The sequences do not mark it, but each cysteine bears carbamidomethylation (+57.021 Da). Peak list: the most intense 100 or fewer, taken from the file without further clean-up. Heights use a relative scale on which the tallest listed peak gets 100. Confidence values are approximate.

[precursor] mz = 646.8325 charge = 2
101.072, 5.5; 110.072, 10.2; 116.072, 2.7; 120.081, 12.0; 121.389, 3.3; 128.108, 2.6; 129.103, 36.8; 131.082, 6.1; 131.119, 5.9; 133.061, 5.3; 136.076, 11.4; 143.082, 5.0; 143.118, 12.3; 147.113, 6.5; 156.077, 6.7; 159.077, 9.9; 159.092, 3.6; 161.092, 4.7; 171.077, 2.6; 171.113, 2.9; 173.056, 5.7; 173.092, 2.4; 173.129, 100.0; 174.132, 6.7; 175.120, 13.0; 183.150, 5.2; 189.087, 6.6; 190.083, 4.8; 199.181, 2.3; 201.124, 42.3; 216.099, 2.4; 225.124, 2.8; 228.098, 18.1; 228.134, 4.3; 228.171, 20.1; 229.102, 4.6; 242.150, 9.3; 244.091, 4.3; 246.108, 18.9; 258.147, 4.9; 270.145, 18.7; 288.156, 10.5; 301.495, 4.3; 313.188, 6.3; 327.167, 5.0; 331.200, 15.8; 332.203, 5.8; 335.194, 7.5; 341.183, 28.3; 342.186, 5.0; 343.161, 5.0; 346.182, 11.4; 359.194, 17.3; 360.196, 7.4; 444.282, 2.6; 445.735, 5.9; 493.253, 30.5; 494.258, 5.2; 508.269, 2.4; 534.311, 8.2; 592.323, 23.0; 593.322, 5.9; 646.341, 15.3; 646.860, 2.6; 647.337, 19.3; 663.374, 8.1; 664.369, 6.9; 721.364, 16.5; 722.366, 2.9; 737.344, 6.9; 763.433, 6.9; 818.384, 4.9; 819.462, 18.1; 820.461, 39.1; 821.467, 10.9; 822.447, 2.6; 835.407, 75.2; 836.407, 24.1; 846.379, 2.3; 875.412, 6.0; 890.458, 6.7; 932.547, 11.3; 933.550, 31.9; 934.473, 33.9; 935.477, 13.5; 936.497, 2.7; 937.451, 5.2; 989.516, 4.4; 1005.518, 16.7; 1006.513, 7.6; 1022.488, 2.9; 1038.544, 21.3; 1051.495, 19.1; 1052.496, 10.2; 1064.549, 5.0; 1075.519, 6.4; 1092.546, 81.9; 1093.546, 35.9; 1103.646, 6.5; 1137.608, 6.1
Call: SISAVNEVFGNR
Assignment confidence: secure, 99%
Competing matches: none
Modifications: none
Chemical formula: C55H89N17O19
Intensity explained: 57%
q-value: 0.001
Taxon: Gallus gallus
Neutral mass: 1291.650 Da
Residues whose order the peaks leave open: S1-I2, G10-N11
Fragment annotation:
m/z 120.08: imm. F
m/z 131.08: internal SA-CO
m/z 143.12: internal AV-CO
m/z 159.08: internal SA
m/z 171.11: internal AV
m/z 173.13: a2
m/z 174.13: a2 iso1
m/z 175.12: y1
m/z 201.12: b2
m/z 216.10: internal NE-CO
m/z 244.09: internal NE
m/z 258.15: internal SAV
m/z 270.15: b3-H2O
m/z 288.16: b3
m/z 331.20: a4
m/z 332.20: a4 iso1
m/z 341.18: b4-H2O
m/z 342.19: b4-H2O iso1
m/z 343.16: internal VNE
m/z 346.18: y3
m/z 359.19: b4
m/z 360.20: b4 iso1
m/z 493.25: y4
m/z 494.26: y4 iso1
m/z 592.32: y5
m/z 593.32: y5 iso1
m/z 721.36: y6
m/z 722.37: y6 iso1
m/z 818.38: y7-NH3
m/z 835.41: y7
m/z 836.41: y7 iso1
m/z 934.47: y8
m/z 935.48: y8 iso1
m/z 1005.52: y9
m/z 1006.51: y9 iso1
m/z 1075.52: y10-NH3
m/z 1092.55: y10
m/z 1093.55: y10 iso1

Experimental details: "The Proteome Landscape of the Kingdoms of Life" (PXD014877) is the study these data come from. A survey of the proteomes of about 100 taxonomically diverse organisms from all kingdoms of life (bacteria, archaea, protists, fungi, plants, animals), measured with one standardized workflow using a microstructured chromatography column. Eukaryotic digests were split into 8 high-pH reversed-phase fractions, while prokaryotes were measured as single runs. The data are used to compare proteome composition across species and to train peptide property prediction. Sample conditions: organism: Gallus gallus; fraction: high-pH fraction 7. Digestion: trypsin. Precursors were fragmented using HCD; instrument: Q Exactive.